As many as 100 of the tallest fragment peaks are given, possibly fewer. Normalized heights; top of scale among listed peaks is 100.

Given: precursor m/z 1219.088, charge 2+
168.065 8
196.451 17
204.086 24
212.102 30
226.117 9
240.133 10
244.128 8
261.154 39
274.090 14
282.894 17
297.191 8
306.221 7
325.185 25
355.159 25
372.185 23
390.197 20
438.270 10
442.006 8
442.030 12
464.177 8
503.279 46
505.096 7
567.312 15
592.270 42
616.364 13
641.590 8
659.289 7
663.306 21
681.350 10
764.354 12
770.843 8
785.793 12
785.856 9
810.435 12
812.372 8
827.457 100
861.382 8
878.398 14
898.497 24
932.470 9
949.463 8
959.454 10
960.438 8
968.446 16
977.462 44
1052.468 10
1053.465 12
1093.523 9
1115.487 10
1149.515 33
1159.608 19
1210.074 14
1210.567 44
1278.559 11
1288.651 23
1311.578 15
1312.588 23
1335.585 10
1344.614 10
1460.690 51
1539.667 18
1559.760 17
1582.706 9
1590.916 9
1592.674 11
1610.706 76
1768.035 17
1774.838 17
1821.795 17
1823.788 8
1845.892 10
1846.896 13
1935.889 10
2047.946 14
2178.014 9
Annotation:
y2+ 261.154
y3+ 390.197
y4+ 503.279
y5+ 616.364
y7+ 827.457
y8+ 898.497
y11+ 1159.608
y12+ 1288.651
y14+ 1460.690
y15+ 1559.760
y17+ 1774.838
y18+ 1845.892
b5+ 592.270
b6+ 663.306
b7+ 764.354
b8+ 878.398
b9+ 977.462
b11+ 1149.515
b12+ 1278.559
b13+ 1335.585
b15+ 1539.667
b16+ 1610.706
b18+ 1821.795
b20+ 2047.946
y2-NH3+ 244.128
y3-H2O+ 372.185
y7-NH3+ 810.435
b8-NH3+ 861.382
b9-H2O+ 959.454
b9-NH3+ 960.438
b13-H2O++ 659.289
b16-H2O+ 1592.674
a16+ 1582.706
precursor-H2O++ 1210.074
precursor-NH3++ 1210.567
int. PN 212.102
int. PNI 325.185
int. PNIL 438.270
int. YGQD 464.177
int. PNILE 567.312
int. PNILEN 681.350
y18+ iso1 1846.896
Call: KYGQDATNVGDEGGFAPNILENK
Est. probability: 99%
Chemical formula: C105H161N29O38
Explained intensity: 71%
Bond coverage: 14 of 22
Protein match: phosphopyruvate hydratase (eno1b, A0A671XLJ8)
Taxon: Sparus aurata

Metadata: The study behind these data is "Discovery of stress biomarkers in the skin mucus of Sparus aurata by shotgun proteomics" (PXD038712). Sampled organism(s): Sparus aurata. Conditions of this sample: material: skin mucus; treatment: hypoxia. Cleavage enzyme: trypsin. These spectra were measured on Q Exactive.